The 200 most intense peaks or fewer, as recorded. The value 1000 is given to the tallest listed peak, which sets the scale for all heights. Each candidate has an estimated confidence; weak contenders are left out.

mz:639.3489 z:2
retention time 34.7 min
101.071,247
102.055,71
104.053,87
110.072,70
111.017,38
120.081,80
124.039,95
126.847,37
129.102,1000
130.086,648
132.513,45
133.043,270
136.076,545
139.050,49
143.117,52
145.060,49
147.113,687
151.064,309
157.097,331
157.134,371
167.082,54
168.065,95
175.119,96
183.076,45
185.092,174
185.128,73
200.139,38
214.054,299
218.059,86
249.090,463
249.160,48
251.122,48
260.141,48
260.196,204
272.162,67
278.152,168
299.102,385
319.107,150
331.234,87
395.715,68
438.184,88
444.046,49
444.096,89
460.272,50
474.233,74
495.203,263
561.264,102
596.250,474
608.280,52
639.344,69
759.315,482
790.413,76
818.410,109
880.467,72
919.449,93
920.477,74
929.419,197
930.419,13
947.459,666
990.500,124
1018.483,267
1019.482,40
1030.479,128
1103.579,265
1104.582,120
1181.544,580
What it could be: {"SGGSRYPIEALK": "99%"}
Modifications: none | Formula: C56H92N16O18 | Error: +4.5 ppm | Backbone bonds with an ion: 6 of 11 | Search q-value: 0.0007 | Order not shown by the fragments: S1-G2, G3-Y6, P7-I8
Peak assignments:
mz,ion
129.102,y(1)-H2O
147.113,y(1)
947.459,b(9)
130.086,y(1)-NH3
136.076,imm Y
1018.483,b(10)
260.196,y(2)
990.500,a(10)
818.410,b(8)
331.234,y(3)
474.233,b(9)++
102.055,imm E
639.344,prec++
608.280,b(6)
460.272,y(4)
145.060,b(2)
1019.482,b(10) M+1
Apparently also in the isolation window: TM(ox)TGLYTGC(cam)MK, 2+, precursor 639.78. Ions: b(2) 249.090, y(2) 278.152, y(3) 438.184, y(4) 495.203, y(5) 596.250, y(6) 759.315, y(8) 929.419

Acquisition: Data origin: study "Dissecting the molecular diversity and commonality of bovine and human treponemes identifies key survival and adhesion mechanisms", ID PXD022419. Sample conditions: material: cell pellet. Proteolytic enzyme: trypsin. Instrument for these spectra: Q Exactive.